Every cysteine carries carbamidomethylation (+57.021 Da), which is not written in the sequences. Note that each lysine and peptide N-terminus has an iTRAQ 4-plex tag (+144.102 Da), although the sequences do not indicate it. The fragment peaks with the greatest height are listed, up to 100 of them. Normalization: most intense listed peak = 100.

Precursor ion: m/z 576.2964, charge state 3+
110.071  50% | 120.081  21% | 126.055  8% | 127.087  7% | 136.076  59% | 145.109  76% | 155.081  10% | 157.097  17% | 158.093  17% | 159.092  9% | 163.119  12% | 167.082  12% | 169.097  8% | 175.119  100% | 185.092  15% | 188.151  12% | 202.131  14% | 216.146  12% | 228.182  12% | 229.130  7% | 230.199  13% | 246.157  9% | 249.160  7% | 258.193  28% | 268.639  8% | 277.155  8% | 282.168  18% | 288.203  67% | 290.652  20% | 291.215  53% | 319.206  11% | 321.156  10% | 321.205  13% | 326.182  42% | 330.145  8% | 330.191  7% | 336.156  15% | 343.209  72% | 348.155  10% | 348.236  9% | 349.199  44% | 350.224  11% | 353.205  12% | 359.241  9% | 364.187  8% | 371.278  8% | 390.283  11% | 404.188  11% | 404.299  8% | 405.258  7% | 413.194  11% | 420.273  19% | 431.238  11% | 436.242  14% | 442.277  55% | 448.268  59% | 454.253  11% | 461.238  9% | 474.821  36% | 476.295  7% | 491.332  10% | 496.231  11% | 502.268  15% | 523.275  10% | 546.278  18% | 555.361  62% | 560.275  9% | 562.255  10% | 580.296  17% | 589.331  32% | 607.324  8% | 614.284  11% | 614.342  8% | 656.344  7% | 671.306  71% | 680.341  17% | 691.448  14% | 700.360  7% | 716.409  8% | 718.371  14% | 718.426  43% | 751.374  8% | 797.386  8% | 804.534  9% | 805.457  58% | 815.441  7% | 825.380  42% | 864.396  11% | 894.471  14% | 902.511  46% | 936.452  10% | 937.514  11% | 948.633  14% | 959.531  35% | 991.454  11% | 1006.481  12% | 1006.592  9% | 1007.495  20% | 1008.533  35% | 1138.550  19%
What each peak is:
ion	m/z
y1	175.119
y2	246.157
y3	343.209
y4	442.277
y5	555.361
y6	718.426
y7	805.457
y8	902.511
y9	959.531
b1	282.168
b2	353.205
b3	454.253
b4	614.284
b5	671.306
b5++	336.156
b7	825.380
b7++	413.194
y1-NH3	158.093
y2-NH3	229.130
y3-NH3	326.182
b3-H2O	436.242
b7-H2O++	404.188
b9-H2O	991.454
b9-H2O++	496.231
a7	797.386
internal GP-CO	127.087
internal GP	155.081
internal PS-CO	157.097
internal PS-H2O	167.082
internal PA	169.097
internal PS	185.092
internal YL-CO	249.160
internal YL	277.155
internal PSY-H2O	330.145
internal PSY	348.155
internal SYL	364.187
internal PSYL	461.238
imm(H)	110.071
imm(Y)	136.076
tag ion	145.109
Peptide call: HATCGPGPSYLVPAR
Est. probability: 0.99
Also possible: none
Mods: only the fixed ones
Molecular formula: C73[13C]3H119N22[15N]O21S
Calculated monoisotopic mass: 1725.8743 Da
Intensity explained: 54%
Neutral mass: 1725.867 Da

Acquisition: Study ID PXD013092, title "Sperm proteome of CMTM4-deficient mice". The sample under study is from Mus musculus. Sample conditions: material: sperm; itraq mix: Cmtm4 knockout and wild type. Enzymatic digestion was performed using trypsin. MS/MS acquired on Q Exactive.